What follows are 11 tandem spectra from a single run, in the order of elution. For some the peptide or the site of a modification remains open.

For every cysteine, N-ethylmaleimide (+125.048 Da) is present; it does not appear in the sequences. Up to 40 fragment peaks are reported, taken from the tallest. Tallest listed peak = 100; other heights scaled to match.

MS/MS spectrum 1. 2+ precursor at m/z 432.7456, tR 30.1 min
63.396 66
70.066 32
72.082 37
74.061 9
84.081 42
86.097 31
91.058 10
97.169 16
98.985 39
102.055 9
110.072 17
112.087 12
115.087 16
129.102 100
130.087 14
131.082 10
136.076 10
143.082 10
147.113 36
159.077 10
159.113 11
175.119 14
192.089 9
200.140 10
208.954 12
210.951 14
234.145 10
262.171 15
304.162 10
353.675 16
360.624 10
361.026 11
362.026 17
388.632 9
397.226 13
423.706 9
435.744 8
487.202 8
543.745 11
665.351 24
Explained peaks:
| m/z | ion |
|---|---|
| 147.113 | y1 |
| 665.351 | y5 |
| 397.226 | y6^2 |
| 200.140 | b2 |
| 129.102 | y1-H2O |
| 130.087 | y1-NH3 |
| 84.081 | K-NH3 immonium |
| 86.097 | L/I immonium |
| 102.055 | E immonium |
Putative peptide: AKEFIEK 55%

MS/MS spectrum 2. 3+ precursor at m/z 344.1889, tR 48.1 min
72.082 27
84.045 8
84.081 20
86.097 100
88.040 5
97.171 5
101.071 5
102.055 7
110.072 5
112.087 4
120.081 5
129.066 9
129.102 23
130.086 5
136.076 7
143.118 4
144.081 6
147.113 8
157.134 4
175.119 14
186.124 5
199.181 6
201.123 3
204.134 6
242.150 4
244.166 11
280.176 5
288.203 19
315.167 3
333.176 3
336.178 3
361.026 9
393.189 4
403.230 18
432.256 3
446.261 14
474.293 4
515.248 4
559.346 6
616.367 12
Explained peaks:
| m/z | ion |
|---|---|
| 175.119 | y1 |
| 288.203 | y2 |
| 403.230 | y3 |
| 515.248 | b4 |
| 84.045 | E-H2O immonium |
| 84.081 | K-NH3 immonium |
| 86.097 | L/I immonium |
| 88.040 | D immonium |
| 101.071 | Q immonium |
| 102.055 | E immonium |
| 112.087 | R-NH3 immonium |
Putative peptide: KEQELDLR 75%
Likely interfering peptide: AGLLEGK, charge 2, m/z 344.20; its peaks: b2 129.066, y1 147.113, y2 204.134, b3 242.150, y3 333.176, y4 446.261, y5 559.346, y6 616.367

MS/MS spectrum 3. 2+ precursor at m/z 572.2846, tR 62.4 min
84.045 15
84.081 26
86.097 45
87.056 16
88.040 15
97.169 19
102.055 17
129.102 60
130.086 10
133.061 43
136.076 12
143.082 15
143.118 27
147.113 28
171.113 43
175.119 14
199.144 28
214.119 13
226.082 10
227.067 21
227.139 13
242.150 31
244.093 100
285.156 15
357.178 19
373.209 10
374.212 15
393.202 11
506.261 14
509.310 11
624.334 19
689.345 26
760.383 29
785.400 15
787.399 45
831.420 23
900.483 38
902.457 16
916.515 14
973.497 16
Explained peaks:
| m/z | ion |
|---|---|
| 147.113 | y1 |
| 509.310 | y4 |
| 624.334 | y5 |
| 787.399 | y6 |
| 900.483 | y7 |
| 244.093 | b2 |
| 357.178 | b3 |
| 129.102 | y1-H2O |
| 130.086 | y1-NH3 |
| 506.261 | y8-NH3^2 |
| 226.082 | b2-H2O |
| 227.067 | b2-NH3 |
| 88.040 | a1 |
| 84.045 | Q-NH3 immonium |
| 84.081 | K-NH3 immonium |
| 86.097 | L/I immonium |
| 136.076 | Y immonium |
Putative peptide: DQLYDAYKK 90%
Modified residues: none; Protein: Golgin-245 (Golgin245, Q9W1R3); Organism: Drosophila melanogaster
Likely interfering peptide: VAAAAAADAEVGK, charge 2, m/z 572.30; its peaks: b2 171.113, b3 242.150, y7 689.345, y8 760.383, y9 831.420, y10 902.457, y11 973.497

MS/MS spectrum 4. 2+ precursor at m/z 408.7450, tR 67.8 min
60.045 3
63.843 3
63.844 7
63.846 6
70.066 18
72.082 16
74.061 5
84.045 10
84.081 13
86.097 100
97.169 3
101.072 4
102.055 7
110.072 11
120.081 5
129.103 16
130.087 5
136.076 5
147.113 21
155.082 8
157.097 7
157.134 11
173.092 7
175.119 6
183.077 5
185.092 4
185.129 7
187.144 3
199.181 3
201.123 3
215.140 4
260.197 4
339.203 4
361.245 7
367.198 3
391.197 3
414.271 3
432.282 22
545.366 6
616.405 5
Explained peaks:
| m/z | ion |
|---|---|
| 147.113 | y1 |
| 260.197 | y2 |
| 361.245 | y3 |
| 432.282 | y4 |
| 545.366 | y5 |
| 616.405 | y6 |
| 129.103 | y1-H2O |
| 130.087 | y1-NH3 |
| 414.271 | y4-H2O |
| 183.077 | b2-H2O |
| 367.198 | b4-H2O |
| 102.055 | a1 |
| 173.092 | a2 |
| 157.134 | int(AL-CO) |
| 185.129 | int(AL) |
| 187.144 | int(TL-CO) |
| 215.140 | int(TL) |
| 74.061 | T immonium |
| 84.045 | E-H2O immonium |
| 84.081 | K-NH3 immonium |
| 86.097 | L/I immonium |
Putative peptide: EAALATLK 99%
Modified residues: none; Protein: Rho-associated protein kinase (Rok, Q9U779); Organism: Drosophila melanogaster

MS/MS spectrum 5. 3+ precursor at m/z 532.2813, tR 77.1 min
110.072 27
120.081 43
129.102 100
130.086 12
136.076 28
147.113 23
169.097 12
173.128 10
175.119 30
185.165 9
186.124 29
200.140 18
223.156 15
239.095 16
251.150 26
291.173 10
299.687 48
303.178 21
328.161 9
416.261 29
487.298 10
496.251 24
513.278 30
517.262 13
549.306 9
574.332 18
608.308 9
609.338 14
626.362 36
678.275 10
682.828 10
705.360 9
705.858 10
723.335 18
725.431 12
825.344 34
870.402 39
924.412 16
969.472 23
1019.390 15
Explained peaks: none made
Putative peptide: unidentified

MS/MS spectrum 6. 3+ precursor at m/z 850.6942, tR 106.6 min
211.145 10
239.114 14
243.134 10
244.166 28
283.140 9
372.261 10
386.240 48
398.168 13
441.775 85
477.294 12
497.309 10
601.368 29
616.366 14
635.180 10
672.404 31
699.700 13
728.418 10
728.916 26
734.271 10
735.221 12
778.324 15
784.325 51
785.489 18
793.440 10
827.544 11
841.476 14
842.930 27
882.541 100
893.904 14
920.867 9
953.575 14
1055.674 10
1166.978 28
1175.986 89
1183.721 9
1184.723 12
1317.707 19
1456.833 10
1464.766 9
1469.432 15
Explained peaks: none made
Putative peptide: none found

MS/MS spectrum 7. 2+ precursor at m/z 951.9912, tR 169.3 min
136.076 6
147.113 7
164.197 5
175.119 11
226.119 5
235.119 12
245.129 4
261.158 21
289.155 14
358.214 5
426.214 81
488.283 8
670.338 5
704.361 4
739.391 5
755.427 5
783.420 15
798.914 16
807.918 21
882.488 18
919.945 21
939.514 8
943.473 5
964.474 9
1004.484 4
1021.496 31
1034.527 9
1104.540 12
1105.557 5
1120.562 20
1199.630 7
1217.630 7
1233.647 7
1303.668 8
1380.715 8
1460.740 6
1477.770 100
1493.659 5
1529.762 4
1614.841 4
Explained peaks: none made
Putative peptide: no confident match

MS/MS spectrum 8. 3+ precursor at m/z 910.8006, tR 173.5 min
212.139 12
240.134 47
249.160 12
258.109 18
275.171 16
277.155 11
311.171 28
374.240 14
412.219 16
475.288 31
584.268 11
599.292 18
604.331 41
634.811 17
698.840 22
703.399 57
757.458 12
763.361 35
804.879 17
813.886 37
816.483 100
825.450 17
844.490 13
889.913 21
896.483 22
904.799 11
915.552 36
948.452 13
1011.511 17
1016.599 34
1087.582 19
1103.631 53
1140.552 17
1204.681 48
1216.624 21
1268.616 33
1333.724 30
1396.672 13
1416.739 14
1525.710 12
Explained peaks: none made
Putative peptide: unknown

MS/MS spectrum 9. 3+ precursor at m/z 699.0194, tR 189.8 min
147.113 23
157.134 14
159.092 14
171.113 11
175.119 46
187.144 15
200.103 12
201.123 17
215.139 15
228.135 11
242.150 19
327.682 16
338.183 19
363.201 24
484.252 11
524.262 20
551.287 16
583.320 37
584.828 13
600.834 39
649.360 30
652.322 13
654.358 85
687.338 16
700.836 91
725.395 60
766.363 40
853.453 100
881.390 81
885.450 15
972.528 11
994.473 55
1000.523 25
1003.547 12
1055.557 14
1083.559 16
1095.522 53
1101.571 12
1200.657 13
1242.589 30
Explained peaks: none made
Putative peptide: none found

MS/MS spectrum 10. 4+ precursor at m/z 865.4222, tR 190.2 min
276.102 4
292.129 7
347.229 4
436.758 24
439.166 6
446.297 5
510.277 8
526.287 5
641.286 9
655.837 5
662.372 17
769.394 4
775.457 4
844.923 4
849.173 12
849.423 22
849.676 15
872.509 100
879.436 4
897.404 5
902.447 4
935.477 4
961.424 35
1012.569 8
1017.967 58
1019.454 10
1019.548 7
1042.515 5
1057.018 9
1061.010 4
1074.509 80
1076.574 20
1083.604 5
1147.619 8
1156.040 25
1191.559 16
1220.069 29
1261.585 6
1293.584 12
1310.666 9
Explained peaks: none made
Putative peptide: no reliable match
A peptide near this m/z would explain some peaks: KPASFM[Oxidation]TSICDERGQELIYAGM[Oxidation]PISEVLSK, charge 4, m/z 865.17; its peaks: y3 347.229, y4 446.297, y6 662.372, y7 775.457, y8 872.509, y9 1019.548, y12 1310.666

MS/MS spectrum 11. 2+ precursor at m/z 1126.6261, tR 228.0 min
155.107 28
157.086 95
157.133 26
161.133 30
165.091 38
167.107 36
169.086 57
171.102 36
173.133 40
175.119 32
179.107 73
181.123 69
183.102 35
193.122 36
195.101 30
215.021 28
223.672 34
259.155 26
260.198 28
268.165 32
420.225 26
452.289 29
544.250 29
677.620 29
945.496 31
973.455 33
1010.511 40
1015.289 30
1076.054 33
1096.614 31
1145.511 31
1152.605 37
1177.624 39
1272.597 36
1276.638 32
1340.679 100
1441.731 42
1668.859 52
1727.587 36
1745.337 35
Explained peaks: none made
Putative peptide: unidentified

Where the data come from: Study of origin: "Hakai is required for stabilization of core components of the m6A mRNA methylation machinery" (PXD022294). Source organism: Drosophila melanogaster. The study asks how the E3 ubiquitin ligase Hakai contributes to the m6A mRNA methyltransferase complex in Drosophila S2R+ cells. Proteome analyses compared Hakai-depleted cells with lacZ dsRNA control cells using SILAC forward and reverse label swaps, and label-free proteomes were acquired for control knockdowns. Experimental condition: strain: S2R+; material: cells; genotype: control knockdown (lacZ dsRNA). Digestion enzyme: trypsin. The peptide ions were fragmented by HCD; the mass spectrometer was Q Exactive Plus.